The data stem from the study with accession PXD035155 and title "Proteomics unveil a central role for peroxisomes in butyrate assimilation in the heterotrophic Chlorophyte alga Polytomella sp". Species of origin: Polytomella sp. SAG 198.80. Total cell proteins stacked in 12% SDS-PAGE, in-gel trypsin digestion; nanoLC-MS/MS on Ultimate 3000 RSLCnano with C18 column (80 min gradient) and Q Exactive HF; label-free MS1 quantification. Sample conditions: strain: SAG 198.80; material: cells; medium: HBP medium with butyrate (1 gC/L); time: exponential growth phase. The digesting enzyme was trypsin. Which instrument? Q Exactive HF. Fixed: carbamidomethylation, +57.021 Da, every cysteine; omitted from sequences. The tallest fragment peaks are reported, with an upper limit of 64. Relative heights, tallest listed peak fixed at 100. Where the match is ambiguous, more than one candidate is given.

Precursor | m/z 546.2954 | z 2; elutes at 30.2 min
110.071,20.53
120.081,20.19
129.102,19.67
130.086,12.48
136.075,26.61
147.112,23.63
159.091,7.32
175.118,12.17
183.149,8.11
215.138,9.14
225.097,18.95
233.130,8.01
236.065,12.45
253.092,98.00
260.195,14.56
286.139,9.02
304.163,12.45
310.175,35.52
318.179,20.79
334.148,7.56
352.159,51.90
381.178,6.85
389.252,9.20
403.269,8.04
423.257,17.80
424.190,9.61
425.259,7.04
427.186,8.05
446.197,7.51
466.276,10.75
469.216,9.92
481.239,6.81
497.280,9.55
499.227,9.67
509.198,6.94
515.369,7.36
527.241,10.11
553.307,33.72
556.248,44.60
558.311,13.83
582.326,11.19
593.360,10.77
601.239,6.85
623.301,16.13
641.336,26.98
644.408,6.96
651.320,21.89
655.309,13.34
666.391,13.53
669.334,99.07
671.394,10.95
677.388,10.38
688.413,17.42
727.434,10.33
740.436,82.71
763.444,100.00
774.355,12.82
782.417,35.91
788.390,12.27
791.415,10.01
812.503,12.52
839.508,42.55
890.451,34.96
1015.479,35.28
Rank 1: DHVFGLLYK
Conf.: 0.99
Formula: C53H78N12O13
Precursor mass error: -4.5 ppm
Explained intensity: 54%
Backbone bonds with an ion: 7 of 8
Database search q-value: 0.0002
Protein match: Eukaryotic translation initiation factor 3 subunit L (PPAR00522_LOCUS1055, A0A7S0Y9T6)
Position in protein: 71-79
Order taken from the database: D1-H2
Peaks accounted for: b6 at 669.334 | b2 at 253.092 | y6 at 740.436 | b3 at 352.159 | b5 at 556.248 | b7 at 782.417 | y2 at 310.175 | a6 at 641.336 | immonium Y at 136.075 | y1 at 147.112 | b6-H2O at 651.320 | internal-FGL at 318.179 | immonium H at 110.071 | immonium F at 120.081 | y1-H2O at 129.102 | a2 at 225.097 | y3 at 423.257 | y1-NH3 at 130.086 | internal-VFG at 304.163 | y5 at 593.360 | b4 at 499.227 | b3-H2O at 334.148